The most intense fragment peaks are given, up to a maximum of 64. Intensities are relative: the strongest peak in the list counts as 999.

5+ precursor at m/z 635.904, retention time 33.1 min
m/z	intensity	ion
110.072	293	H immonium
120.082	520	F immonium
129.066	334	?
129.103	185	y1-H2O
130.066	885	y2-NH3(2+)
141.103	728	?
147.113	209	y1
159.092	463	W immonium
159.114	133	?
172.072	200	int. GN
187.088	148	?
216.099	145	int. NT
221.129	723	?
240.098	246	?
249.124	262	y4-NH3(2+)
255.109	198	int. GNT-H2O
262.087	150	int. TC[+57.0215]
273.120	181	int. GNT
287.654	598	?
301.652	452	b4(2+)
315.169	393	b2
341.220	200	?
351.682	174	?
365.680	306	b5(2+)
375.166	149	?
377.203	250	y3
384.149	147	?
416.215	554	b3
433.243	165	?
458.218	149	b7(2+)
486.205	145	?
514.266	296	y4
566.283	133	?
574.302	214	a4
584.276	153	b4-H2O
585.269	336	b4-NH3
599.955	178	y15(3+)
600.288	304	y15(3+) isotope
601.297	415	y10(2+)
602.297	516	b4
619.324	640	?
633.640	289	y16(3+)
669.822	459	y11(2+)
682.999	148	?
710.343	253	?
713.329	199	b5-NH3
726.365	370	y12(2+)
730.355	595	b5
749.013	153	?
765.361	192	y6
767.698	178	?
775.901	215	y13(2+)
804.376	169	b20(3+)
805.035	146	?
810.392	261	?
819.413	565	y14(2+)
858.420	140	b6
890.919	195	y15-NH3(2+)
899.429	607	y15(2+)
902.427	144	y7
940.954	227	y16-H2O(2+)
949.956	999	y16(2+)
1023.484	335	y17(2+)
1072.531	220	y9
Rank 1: [+57.0215]-KETWQQGNTFTC[+57.0215]SVLHEGLHNHHTEK
Estimated probability: 65%
Close rivals: K[+57.0215]ETWQQGNTFTC[+57.0215]SVLHEGLHNHHTEK, probability 5%
Measured neutral mass: 3174.484 Da

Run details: Sample: Homo sapiens. For digestion, trypsin was used. How were the spectra acquired? On Q Exactive, using HCD.